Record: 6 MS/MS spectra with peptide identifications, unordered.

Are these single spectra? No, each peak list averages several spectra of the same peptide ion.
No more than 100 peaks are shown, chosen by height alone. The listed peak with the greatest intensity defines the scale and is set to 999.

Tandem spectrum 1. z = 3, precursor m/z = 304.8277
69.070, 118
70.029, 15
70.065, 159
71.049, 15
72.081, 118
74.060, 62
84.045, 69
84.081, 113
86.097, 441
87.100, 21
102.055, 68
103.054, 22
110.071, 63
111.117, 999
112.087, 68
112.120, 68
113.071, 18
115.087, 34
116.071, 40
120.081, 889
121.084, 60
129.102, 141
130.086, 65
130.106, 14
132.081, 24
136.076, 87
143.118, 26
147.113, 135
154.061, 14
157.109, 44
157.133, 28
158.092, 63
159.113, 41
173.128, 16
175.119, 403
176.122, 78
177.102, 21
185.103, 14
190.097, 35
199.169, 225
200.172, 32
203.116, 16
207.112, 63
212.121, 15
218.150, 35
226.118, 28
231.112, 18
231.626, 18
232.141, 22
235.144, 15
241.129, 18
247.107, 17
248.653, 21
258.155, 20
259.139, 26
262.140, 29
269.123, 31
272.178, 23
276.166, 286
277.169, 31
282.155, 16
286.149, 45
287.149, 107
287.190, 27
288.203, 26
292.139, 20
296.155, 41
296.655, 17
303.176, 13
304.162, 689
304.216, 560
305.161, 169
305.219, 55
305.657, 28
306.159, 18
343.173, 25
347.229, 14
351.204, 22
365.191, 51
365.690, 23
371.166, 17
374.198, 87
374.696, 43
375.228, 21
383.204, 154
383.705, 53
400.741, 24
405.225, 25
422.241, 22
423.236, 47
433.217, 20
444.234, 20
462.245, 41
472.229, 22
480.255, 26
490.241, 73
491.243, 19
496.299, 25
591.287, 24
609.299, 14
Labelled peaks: 120.081: immonium F | 175.119: y1+ | 276.166: y2+ | 383.204: y6++ | 287.149: b2-NH3+ | 374.198: y6-H2O++ | 176.122: y1+ isotope | 490.241: b4+ | 84.045: immonium E-H2O | 112.087: immonium R-NH3 | 102.055: immonium E | 158.092: y1-NH3+ | 74.060: immonium T | 121.084: immonium F isotope | 383.705: y6++ isotope | 423.236: y3+ | 157.109: y1-H2O+ | 374.696: y6-H2O++ isotope | 462.245: y4-H2O+ | 277.169: y2+ isotope | 259.139: y2-NH3+ | 480.255: y4+ | 343.173: internal REG | 405.225: a3+ | 591.287: y5-H2O+ | 472.229: b4-H2O+ | 433.217: b3+ | 258.155: y2-H2O+ | 491.243: b4+ isotope | 231.626: y4-H2O++ | 203.116: y3-H2O++ | 212.121: y3++ | 609.299: y5+
Assignment: FREGFTR
Probability correct: 0.99

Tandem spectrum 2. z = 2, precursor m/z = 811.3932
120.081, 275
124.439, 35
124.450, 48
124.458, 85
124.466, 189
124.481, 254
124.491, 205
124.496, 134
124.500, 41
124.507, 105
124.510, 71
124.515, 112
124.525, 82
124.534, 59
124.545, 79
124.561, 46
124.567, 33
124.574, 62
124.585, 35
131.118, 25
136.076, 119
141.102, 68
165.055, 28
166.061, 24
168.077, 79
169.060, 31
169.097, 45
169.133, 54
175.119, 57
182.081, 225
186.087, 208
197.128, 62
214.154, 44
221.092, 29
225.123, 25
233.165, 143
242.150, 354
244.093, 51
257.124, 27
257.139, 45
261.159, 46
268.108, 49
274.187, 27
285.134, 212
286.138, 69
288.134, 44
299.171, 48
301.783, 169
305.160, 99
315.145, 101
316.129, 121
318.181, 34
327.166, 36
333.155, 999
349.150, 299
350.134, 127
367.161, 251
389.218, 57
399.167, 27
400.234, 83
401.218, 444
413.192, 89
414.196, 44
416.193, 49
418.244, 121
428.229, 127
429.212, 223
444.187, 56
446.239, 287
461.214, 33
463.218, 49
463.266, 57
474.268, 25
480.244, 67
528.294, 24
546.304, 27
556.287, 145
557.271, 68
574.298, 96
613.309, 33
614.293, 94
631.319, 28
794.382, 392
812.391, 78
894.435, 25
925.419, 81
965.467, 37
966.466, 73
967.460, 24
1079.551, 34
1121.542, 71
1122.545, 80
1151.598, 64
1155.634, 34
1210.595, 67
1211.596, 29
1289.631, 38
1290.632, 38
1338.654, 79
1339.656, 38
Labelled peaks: 120.081: immonium F | 285.134: b2+ | 413.192: b3+ | 286.138: b2+ isotope | 175.119: y1+ | 257.139: a2+ | 414.196: b3+ isotope | 965.467: y9+ | 274.187: y2+ | 894.435: y8+ | 474.268: y4+
Assignment: FHQMLASGFEAEVR
Probability correct: 0.90

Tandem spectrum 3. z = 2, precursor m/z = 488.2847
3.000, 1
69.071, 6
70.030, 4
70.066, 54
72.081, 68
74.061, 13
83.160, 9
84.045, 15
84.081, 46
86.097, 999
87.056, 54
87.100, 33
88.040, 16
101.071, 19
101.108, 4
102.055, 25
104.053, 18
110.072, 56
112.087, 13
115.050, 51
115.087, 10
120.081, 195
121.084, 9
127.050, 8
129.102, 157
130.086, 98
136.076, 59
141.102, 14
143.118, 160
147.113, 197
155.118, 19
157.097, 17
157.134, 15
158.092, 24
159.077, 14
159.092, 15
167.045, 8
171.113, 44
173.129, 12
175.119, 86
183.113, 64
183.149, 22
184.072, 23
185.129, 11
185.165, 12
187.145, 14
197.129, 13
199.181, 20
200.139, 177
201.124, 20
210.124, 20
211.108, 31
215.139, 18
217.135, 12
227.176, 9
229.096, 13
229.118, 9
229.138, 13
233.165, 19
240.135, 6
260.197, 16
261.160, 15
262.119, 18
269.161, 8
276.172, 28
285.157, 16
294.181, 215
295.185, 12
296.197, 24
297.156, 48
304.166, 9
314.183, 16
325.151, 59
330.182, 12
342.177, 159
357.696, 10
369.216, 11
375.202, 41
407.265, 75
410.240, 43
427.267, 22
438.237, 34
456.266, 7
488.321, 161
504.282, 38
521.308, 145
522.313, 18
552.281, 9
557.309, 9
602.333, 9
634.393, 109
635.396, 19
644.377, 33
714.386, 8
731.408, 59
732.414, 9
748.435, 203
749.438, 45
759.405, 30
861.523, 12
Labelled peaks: 86.097: immonium L/I | 294.181: y2+ | 748.435: y6+ | 147.113: y1+ | 120.081: immonium F | 200.139: a3+ | 143.118: internal GL-CO | 342.177: b4+ | 129.102: y1-H2O+ | 521.308: y4+ | 634.393: y5+ | 130.086: y1-NH3+ | 407.265: y3+ | 731.408: y6-NH3+ | 325.151: b4-NH3+ | 87.056: a2+ | 115.050: b2+ | 84.081: immonium K-NH3 | 749.438: y6+ isotope | 171.113: internal GL | 375.202: internal NLF | 504.282: y4-NH3+ | 438.237: b5-NH3+ | 87.100: immonium L/I isotope | 276.172: y2-H2O+ | 210.124: b3-H2O+ | 635.396: y5+ isotope | 522.313: y4+ isotope | 314.183: a4+ | 285.157: internal GLN | 261.160: y4++ | 861.523: y7+ | 295.185: y2+ isotope | 121.084: immonium F isotope | 552.281: b6-NH3+ | 732.414: y6-NH3+ isotope | 101.108: immonium K
Assignment: GGLNINLFK
Probability correct: 0.99

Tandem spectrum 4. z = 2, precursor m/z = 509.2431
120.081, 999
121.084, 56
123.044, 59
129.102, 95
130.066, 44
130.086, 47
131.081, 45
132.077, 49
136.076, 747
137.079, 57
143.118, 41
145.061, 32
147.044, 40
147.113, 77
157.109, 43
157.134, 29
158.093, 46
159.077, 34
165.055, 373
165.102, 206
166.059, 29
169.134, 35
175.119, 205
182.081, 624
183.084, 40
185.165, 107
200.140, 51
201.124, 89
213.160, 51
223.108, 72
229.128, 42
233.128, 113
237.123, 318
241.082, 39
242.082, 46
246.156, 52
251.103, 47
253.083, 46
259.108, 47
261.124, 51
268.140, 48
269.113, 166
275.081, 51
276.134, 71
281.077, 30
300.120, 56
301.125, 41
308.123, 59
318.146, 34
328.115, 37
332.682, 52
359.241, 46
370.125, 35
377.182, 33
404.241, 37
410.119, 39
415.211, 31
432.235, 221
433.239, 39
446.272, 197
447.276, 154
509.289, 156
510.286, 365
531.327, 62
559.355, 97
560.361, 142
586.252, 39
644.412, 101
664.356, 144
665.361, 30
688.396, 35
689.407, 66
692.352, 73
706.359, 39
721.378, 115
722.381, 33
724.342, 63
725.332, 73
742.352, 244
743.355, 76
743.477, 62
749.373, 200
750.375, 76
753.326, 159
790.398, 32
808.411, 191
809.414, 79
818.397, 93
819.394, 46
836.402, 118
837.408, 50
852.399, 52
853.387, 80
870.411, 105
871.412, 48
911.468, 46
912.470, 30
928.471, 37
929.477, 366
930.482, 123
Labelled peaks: 120.081: immonium F | 136.076: immonium Y | 182.081: y1+ | 742.352: y6+ | 432.235: b3+ | 749.373: b6+ | 808.411: a7+ | 269.113: y2+ | 664.356: a5+ | 836.402: b7+ | 721.378: a6+ | 233.128: internal PY-CO | 870.411: y7+ | 818.397: b7-H2O+ | 853.387: y7-NH3+ | 809.414: a7+ isotope | 743.355: y6+ isotope | 750.375: b6+ isotope | 692.352: b5+ | 725.332: y6-NH3+ | 276.134: b2+ | 724.342: y6-H2O+ | 308.123: y3-H2O+ | 137.079: immonium Y isotope | 121.084: immonium F isotope | 852.399: y7-H2O+ | 261.124: internal PY | 837.408: b7+ isotope | 871.412: y7+ isotope | 259.108: b2-NH3+ | 251.103: y2-H2O+ | 819.394: b7-H2O+ isotope | 183.084: y1+ isotope | 586.252: y5+ | 433.239: b3+ isotope | 404.241: a3+ | 318.146: internal PYG | 722.381: a6+ isotope | 145.061: internal GS | 415.211: b3-NH3+ | 665.361: a5+ isotope
Assignment: FQRPYGSY
Probability correct: 0.99

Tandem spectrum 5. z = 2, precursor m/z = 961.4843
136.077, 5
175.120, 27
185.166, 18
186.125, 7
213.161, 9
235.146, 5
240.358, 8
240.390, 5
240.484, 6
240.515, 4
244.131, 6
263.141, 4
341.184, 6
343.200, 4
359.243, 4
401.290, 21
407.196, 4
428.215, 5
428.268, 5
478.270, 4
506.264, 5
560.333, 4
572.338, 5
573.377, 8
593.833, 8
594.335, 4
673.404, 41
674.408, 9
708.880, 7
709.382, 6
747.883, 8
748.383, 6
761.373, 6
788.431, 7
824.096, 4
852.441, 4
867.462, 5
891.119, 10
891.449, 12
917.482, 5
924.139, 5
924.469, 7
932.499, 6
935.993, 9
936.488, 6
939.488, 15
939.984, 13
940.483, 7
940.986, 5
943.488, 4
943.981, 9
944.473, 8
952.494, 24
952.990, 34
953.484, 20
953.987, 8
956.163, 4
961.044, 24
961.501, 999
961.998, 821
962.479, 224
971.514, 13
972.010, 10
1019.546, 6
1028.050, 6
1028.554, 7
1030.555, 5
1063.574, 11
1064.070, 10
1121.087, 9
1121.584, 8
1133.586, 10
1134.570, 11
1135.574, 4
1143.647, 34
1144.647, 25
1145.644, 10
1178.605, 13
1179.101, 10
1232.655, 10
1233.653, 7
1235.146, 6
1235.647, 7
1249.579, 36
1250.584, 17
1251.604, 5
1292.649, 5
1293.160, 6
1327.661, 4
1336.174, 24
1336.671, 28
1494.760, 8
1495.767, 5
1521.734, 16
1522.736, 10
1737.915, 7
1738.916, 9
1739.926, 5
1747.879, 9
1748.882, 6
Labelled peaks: 961.501: precursor++ | 961.998: precursor++ isotope | 673.404: y6+ | 1249.579: b11+ | 952.990: precursor-NH3++ | 175.120: y1+ | 952.494: precursor-H2O++ | 953.484: precursor-NH3++ isotope | 1250.584: b11+ isotope | 1134.570: b10+ | 674.408: y6+ isotope | 1747.879: b16+ | 593.833: y10++ | 953.987: precursor-NH3++ 2nd isotope | 788.431: y7+ | 708.880: y12++ | 1748.882: b16+ isotope | 709.382: y12++ isotope | 428.268: y4-H2O+ | 1251.604: b11+ 2nd isotope | 1030.555: y9+ | 917.482: y8+ | 852.441: y15++ | 1135.574: b10+ isotope | 594.335: y10++ isotope | 359.243: y3+
Assignment: FAGTETERLEDLNSLAR
Probability correct: 0.99

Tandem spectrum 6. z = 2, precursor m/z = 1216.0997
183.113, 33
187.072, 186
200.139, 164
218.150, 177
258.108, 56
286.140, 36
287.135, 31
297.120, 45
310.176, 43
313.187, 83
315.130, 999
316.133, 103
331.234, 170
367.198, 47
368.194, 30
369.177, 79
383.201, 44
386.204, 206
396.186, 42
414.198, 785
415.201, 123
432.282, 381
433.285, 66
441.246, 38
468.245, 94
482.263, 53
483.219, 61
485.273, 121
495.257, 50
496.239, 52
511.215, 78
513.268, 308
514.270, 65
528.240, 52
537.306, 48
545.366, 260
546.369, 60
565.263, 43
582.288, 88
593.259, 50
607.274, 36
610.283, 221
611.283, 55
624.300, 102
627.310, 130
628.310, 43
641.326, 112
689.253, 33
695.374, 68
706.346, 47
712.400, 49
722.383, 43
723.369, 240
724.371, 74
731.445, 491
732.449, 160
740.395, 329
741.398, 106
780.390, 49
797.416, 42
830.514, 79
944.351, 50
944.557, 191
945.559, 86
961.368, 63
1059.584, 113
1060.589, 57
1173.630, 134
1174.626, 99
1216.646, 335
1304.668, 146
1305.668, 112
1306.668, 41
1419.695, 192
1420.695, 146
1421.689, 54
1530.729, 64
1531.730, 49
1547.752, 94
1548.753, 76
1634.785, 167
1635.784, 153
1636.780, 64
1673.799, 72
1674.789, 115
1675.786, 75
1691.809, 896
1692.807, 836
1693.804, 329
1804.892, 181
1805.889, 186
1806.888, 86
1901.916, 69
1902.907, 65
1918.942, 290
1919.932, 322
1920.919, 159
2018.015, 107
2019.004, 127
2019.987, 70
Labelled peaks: 315.130: b3+ | 1691.809: y15+ | 1692.807: y15+ isotope | 414.198: b4+ | 731.445: y6+ | 432.282: y4+ | 740.395: b7+ | 1693.804: y15+ 2nd isotope | 1919.932: y17+ isotope | 513.268: b5+ | 1918.942: y17+ | 545.366: y5+ | 723.369: b7-NH3+ | 610.283: b6-NH3+ | 386.204: a4+ | 1419.695: y12+ | 944.557: y8+ | 187.072: b2+ | 1805.889: y16+ isotope | 1804.892: y16+ | 218.150: y2+ | 331.234: y3+ | 1634.785: y14+ | 200.139: y2-H2O+ | 732.449: y6+ isotope | 1920.919: y17+ 2nd isotope | 1635.784: y14+ isotope | 1304.668: y11+ | 1420.695: y12+ isotope | 1173.630: y10+ | 627.310: b6+ | 2019.004: y18+ isotope | 415.201: b4+ isotope | 485.273: a5+ | 1674.789: y15-NH3+ | 1059.584: y9+ | 1305.668: y11+ isotope | 2018.015: y18+ | 741.398: b7+ isotope | 316.133: b3+ isotope | 1174.626: y10+ isotope | 1547.752: y13+ | 945.559: y8+ isotope | 1806.888: y16+ 2nd isotope | 313.187: internal VVN | 830.514: y7+ | 1548.753: y13+ isotope | 1675.786: y15-NH3+ isotope | 724.371: b7-NH3+ isotope | 1673.799: y15-H2O+ | 2019.987: y18+ 2nd isotope | 1901.916: y17-NH3+ | 433.285: y4+ isotope | 514.270: b5+ isotope | 1902.907: y17-NH3+ isotope | 1636.780: y14+ 2nd isotope | 1530.729: y13-NH3+ | 546.369: y5+ isotope | 1060.589: y9+ isotope | 258.108: internal EQ | 611.283: b6-NH3+ isotope | 1421.689: y12+ 2nd isotope | 496.239: b5-NH3+ | 495.257: b5-H2O+ | 712.400: a7+ | 1531.730: y13-NH3+ isotope | 780.390: b8-NH3+ | 297.120: b3-H2O+ | 722.383: b7-H2O+ | 628.310: b6+ isotope | 797.416: b8+ | 396.186: b4-H2O+ | 1306.668: y11+ 2nd isotope | 441.246: internal QVVN | 287.135: a3+
Assignment: GEQVVNIGSQDMNDNVWLTLAK
Probability correct: 0.99

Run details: Origin (species): Escherichia coli. Method used for fragmentation: HCD.